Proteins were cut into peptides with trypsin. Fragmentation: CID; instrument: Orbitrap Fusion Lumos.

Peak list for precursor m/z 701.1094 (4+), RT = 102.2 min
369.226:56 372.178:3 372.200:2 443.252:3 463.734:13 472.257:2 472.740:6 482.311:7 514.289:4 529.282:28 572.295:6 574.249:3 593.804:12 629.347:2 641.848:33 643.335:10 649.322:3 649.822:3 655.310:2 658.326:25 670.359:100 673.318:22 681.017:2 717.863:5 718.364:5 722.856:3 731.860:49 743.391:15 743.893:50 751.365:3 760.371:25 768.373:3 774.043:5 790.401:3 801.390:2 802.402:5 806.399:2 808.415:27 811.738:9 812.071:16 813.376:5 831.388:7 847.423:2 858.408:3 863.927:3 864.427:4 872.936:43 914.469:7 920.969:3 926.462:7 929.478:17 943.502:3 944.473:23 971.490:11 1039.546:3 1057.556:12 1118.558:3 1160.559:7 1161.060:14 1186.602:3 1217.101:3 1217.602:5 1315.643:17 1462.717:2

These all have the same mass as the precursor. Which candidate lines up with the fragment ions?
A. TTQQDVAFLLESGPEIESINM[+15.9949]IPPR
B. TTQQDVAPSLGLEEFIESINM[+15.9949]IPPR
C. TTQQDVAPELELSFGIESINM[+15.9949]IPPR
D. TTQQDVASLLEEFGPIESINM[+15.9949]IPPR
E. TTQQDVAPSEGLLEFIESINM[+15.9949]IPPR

Select D (TTQQDVASLLEEFGPIESINM[+15.9949]IPPR). Matched b and y ions stand at 9 for A, 9 for B, 9 for C, 21 for D and 9 for E.

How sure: 99%
Ions assigned: y3 at 369.226 | internal-LEE at 372.178 | y6^2 at 372.200 | internal-SLLE at 443.252 | y8^2 at 472.257 | y4 at 482.311 | b5 at 574.249 | y5 at 629.347 | y11^2 at 641.848 | b6-H2O at 655.310 | y12^2 at 670.359 | b6 at 673.318 | y6 at 743.391 | y13^2 at 743.893 | y14^2 at 808.415 | b8-H2O at 813.376 | b8 at 831.388 | y15-H2O^2 at 863.927 | y15-NH3^2 at 864.427 | y15^2 at 872.936 | y16-NH3^2 at 920.969 | b9-H2O at 926.462 | y16^2 at 929.478 | y8 at 943.502 | b9 at 944.473 | b10-H2O at 1039.546 | b10 at 1057.556 | b11 at 1186.602 | b12 at 1315.643 | b13 at 1462.717